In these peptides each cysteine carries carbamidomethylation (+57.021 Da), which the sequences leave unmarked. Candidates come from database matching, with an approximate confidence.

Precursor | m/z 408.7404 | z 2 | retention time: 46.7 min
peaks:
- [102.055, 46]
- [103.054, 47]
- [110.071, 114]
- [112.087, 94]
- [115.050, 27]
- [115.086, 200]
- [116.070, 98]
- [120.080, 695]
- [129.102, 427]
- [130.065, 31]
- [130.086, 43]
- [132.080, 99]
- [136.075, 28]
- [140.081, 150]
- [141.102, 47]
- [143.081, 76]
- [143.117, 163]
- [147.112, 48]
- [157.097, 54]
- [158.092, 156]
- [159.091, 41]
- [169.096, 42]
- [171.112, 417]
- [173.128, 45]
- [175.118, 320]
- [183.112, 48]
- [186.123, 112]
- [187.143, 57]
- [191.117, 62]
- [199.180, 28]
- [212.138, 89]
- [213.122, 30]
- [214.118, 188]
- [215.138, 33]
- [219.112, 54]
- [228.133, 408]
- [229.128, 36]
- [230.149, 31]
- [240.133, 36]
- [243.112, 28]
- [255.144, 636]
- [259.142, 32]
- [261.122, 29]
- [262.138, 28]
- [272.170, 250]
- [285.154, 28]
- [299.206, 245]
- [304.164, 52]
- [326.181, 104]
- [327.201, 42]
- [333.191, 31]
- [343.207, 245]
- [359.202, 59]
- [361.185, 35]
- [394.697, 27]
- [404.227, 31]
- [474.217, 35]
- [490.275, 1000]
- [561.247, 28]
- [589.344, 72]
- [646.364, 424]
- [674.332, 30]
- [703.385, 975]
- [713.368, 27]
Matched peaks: y1 at 175.118 | y2 at 272.170 | y3 at 343.207 | y4 at 490.275 | y5 at 589.344 | y6 at 646.364 | y7 at 703.385 | b2 at 171.112 | b3 at 228.133 | b4 at 327.201 | y1-NH3 at 158.092 | y2-NH3 at 255.144 | y3-NH3 at 326.181 | a2 at 143.117 | a4 at 299.206 | internal GG at 115.050 | internal GV-CO at 129.102 | internal AP-CO at 141.102 | internal GV at 157.097 | internal AP at 169.096 | internal FA-CO at 191.117 | internal GGV at 214.118 | internal FA at 219.112 | internal GVF at 304.164 | internal GGVF at 361.185 | imm R-NH3 at 112.087 | imm F at 120.080
Peptide: LGGVFAPR - 0.99
Modifications: none
Formula: C38H61N11O9
Protein match: 40S ribosomal protein S4 (bma-rps-4, A0A1P6C990)
Measured neutral mass: 815.466 Da
Residues whose order the peaks leave open: none

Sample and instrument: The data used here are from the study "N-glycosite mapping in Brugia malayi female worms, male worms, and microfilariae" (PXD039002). The sample was sourced from Brugia malayi. Experimental condition: material: microfilariae; time: microfilariae; treatment: PNGase F deglycosylation in 18O water; extract: total tryptic peptides (no enrichment). The peptides result from digestion with trypsin. Fragmentation: HCD; instrument: Q Exactive.